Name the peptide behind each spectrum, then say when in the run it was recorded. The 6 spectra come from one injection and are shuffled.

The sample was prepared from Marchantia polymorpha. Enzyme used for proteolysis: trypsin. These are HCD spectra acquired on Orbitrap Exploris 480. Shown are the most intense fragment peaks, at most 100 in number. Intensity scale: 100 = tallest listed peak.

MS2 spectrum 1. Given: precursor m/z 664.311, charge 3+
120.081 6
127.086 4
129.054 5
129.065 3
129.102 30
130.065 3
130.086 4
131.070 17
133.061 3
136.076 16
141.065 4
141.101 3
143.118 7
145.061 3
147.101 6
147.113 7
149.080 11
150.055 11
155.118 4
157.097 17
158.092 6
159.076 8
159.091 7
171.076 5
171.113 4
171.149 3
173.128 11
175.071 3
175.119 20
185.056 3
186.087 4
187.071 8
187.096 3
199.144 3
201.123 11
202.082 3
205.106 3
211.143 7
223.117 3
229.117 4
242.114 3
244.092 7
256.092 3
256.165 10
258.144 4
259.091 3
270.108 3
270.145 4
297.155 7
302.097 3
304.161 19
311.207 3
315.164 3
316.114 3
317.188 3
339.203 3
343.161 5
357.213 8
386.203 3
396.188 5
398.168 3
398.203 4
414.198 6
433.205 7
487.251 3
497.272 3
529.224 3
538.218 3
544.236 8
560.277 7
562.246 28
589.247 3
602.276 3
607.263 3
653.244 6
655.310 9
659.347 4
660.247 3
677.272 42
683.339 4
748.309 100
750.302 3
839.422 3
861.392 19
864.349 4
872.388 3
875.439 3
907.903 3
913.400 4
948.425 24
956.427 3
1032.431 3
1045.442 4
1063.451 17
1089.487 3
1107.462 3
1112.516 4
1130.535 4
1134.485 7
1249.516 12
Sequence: GVVTSAGGLDADSIADEEER (99%)
Peak assignments:
- AG internal, 129.065
- a(2), 129.102
- SA-H2O internal, 141.065
- GL-CO internal, 143.118
- b(2), 157.097
- y(1)-NH3, 158.092
- SA internal, 159.076
- GL internal, 171.113
- VV-CO internal, 171.149
- VT-CO internal, 173.128
- y(1), 175.119
- AGG internal, 186.087
- DA internal, 187.071
- VV internal, 199.144
- VT internal, 201.123
- LD internal, 229.117
- b(3), 256.165
- EE internal, 259.091
- DAD internal, 302.097
- y(2), 304.161
- ADE internal, 316.114
- b(4)-H2O, 339.203
- GGLD internal, 343.161
- b(4), 357.213
- y(3), 433.205
- b(6)-H2O, 497.272
- y(4)-H2O, 544.236
- y(4), 562.246
- y(5)-NH3, 660.247
- y(5), 677.272
- y(6), 748.309
- b(10)-H2O, 839.422
- y(7), 861.392
- y(8), 948.425
- y(9)-H2O, 1045.442
- y(9), 1063.451
- b(13)-H2O, 1112.516
- b(13), 1130.535
- y(10), 1134.485
- y(11), 1249.516
Retention time: 75.8 min

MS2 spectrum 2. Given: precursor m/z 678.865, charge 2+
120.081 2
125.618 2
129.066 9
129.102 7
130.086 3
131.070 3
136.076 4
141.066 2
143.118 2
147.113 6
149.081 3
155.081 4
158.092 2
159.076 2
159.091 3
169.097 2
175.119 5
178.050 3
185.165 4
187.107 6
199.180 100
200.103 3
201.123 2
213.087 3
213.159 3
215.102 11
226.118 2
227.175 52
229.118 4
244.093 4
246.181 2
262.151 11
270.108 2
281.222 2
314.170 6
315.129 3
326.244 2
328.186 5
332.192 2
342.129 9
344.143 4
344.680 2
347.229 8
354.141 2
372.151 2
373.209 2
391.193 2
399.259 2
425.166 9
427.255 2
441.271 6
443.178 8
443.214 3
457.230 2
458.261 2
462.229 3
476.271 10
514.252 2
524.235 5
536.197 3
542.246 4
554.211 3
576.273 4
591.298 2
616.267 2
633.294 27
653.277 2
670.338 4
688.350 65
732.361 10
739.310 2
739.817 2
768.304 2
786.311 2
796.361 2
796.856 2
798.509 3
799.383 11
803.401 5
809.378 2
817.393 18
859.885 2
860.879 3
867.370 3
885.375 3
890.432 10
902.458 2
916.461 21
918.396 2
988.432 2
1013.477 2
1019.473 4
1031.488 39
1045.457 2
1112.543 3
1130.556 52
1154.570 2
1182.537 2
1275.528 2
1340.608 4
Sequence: LIVDVEPDETVK (99%)
Peak assignments:
- y(1)-H2O, 129.102
- y(1)-NH3, 130.086
- y(1), 147.113
- IV-CO internal, 185.165
- VD-CO internal, 187.107
- a(2), 199.180
- TV internal, 201.123
- PD internal, 213.087
- IV internal, 213.159
- VD internal, 215.102
- b(2), 227.175
- VE internal, 229.118
- y(2), 246.181
- VDV internal, 314.170
- b(3), 326.244
- IVD internal, 328.186
- EPD internal, 342.129
- DVE internal, 344.143
- y(6) 2+, 344.680
- y(3), 347.229
- IVDV internal, 427.255
- b(4), 441.271
- PDET internal, 443.178
- VDVE internal, 443.214
- y(4)-H2O, 458.261
- y(4), 476.271
- PDETV internal, 542.246
- y(5), 591.298
- y(6)-H2O, 670.338
- y(6), 688.350
- y(7)-H2O, 799.383
- y(7), 817.393
- y(8), 916.461
- y(9)-H2O, 1013.477
- y(9), 1031.488
- y(10)-H2O, 1112.543
- y(10), 1130.556
Retention time: 73.2 min

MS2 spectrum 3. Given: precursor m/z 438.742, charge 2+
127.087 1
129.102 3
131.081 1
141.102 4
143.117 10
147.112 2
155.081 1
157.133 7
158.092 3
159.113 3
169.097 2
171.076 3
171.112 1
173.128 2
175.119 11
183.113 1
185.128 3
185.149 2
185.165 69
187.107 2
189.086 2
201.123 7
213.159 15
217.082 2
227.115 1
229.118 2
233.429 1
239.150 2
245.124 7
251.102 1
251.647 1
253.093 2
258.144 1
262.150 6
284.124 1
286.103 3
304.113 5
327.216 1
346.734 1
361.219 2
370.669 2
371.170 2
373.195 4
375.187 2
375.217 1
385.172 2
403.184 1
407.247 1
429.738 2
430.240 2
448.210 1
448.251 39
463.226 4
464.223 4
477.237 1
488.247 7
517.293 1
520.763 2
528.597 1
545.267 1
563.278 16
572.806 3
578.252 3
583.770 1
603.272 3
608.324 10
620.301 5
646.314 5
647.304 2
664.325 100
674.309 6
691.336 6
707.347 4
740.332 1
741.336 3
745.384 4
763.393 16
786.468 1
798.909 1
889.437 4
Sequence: LVTDSVSR (99%)
Peak assignments:
- y(1)-NH3, 158.092
- SV-CO internal, 159.113
- SV-H2O internal, 169.097
- VT-CO internal, 173.128
- y(1), 175.119
- VT-H2O internal, 183.113
- a(2), 185.165
- SV internal, 187.107
- TD-CO internal, 189.086
- VT internal, 201.123
- b(2), 213.159
- TD internal, 217.082
- y(2)-NH3, 245.124
- y(2), 262.150
- TDS-H2O internal, 286.103
- TDS internal, 304.113
- y(3), 361.219
- y(7)-H2O 2+, 373.195
- VTDS internal, 403.184
- prec-H2O 2+, 429.738
- y(4)-H2O, 430.240
- y(4), 448.251
- y(5)-H2O, 545.267
- y(5), 563.278
- y(6)-H2O, 646.314
- y(6)-NH3, 647.304
- y(6), 664.325
- y(7)-H2O, 745.384
- y(7), 763.393
Retention time: 33.0 min

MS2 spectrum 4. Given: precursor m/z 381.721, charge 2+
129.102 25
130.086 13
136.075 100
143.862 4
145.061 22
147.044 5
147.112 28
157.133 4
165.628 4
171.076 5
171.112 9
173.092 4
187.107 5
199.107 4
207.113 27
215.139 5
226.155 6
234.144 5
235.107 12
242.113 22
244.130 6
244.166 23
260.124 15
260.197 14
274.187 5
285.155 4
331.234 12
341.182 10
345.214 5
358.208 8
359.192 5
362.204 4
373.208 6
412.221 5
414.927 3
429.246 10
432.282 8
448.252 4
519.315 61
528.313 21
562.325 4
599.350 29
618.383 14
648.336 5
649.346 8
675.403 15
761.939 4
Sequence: SGVSTAIK (99%)
Peak assignments:
- y(1)-H2O, 129.102
- y(1)-NH3, 130.086
- b(2), 145.061
- y(1), 147.112
- STA-H2O internal, 242.113
- b(3), 244.130
- STA internal, 260.124
- y(2), 260.197
- y(3), 331.234
- VSTA internal, 359.192
- prec-NH3 2+, 373.208
- y(4), 432.282
- y(5), 519.315
- y(6), 618.383
- y(7), 675.403
Retention time: 24.9 min

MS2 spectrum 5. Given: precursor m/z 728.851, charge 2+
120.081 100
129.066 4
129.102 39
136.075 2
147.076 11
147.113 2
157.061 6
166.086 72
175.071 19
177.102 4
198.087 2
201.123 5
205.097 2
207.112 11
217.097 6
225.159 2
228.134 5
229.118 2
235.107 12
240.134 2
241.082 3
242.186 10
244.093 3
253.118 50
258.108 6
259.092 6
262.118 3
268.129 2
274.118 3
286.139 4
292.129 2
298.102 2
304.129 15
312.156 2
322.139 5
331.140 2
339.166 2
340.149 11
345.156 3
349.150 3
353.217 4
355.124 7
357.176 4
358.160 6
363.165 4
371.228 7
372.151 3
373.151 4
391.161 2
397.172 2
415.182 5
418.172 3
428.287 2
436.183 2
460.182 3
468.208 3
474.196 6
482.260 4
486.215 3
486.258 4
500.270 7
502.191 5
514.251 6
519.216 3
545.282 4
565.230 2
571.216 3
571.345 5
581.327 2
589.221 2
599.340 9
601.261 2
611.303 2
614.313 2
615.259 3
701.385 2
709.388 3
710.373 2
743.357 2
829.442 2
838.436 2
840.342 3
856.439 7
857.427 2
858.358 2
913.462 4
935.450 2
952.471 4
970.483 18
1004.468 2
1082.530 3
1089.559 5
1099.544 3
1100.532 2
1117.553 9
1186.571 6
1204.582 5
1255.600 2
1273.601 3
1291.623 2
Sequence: LKEEVQEGGFSSF (98%)
Peak assignments:
- Imm-F, 120.081
- SS-CO internal, 147.076
- SS-H2O internal, 157.061
- y(1), 166.086
- SS internal, 175.071
- GF-CO internal, 177.102
- EV-CO internal, 201.123
- GF internal, 205.097
- b(2)-NH3, 225.159
- VQ internal, 228.134
- EV internal, 229.118
- y(2)-H2O, 235.107
- EE-H2O internal, 241.082
- b(2), 242.186
- EGG internal, 244.093
- y(2), 253.118
- QE internal, 258.108
- EE internal, 259.092
- GGF internal, 262.118
- GFS-H2O internal, 274.118
- GFS internal, 292.129
- y(3)-H2O, 322.139
- EVQ-H2O internal, 339.166
- y(3), 340.149
- GGFS internal, 349.150
- b(3)-H2O, 353.217
- EVQ internal, 357.176
- EEV internal, 358.160
- b(3), 371.228
- QEGG internal, 372.151
- EGGF internal, 391.161
- b(4)-H2O, 482.260
- EEVQ internal, 486.215
- KEEV internal, 486.258
- b(4), 500.270
- a(5), 571.345
- b(5)-H2O, 581.327
- b(5), 599.340
- y(6), 601.261
- b(6)-H2O, 709.388
- b(6)-NH3, 710.373
- b(7)-H2O, 838.436
- b(7), 856.439
- y(8), 858.358
- b(8), 913.462
- b(9)-H2O, 952.471
- b(9), 970.483
- a(10), 1089.559
- b(10)-H2O, 1099.544
- b(10)-NH3, 1100.532
- b(10), 1117.553
- b(11)-H2O, 1186.571
- b(11), 1204.582
- b(12)-H2O, 1273.601
- b(12), 1291.623
Retention time: 75.2 min

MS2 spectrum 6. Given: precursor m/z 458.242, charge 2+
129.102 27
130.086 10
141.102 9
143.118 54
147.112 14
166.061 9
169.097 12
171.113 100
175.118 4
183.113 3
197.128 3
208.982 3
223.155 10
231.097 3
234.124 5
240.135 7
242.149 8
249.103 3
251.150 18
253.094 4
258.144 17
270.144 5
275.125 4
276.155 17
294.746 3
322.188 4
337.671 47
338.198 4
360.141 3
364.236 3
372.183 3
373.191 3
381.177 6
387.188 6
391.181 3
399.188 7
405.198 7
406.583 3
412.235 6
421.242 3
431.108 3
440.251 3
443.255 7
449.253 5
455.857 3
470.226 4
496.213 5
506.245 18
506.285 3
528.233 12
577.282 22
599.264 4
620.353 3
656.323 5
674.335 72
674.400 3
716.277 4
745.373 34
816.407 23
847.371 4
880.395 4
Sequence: VAAPATEEK (99%)
Peak assignments:
- y(1)-H2O, 129.102
- y(1)-NH3, 130.086
- AP-CO internal, 141.102
- a(2), 143.118
- y(1), 147.112
- AP internal, 169.097
- b(2), 171.113
- TE internal, 231.097
- AAP internal, 240.135
- b(3), 242.149
- y(2)-H2O, 258.144
- PAT internal, 270.144
- y(2), 276.155
- y(6) 2+, 337.671
- TEE internal, 360.141
- y(7) 2+, 373.191
- y(3)-H2O, 387.188
- PATE internal, 399.188
- y(3), 405.198
- y(4), 506.245
- PATEE internal, 528.233
- y(5), 577.282
- y(6)-H2O, 656.323
- y(6), 674.335
- y(7), 745.373
- y(8), 816.407
Retention time: 19.6 min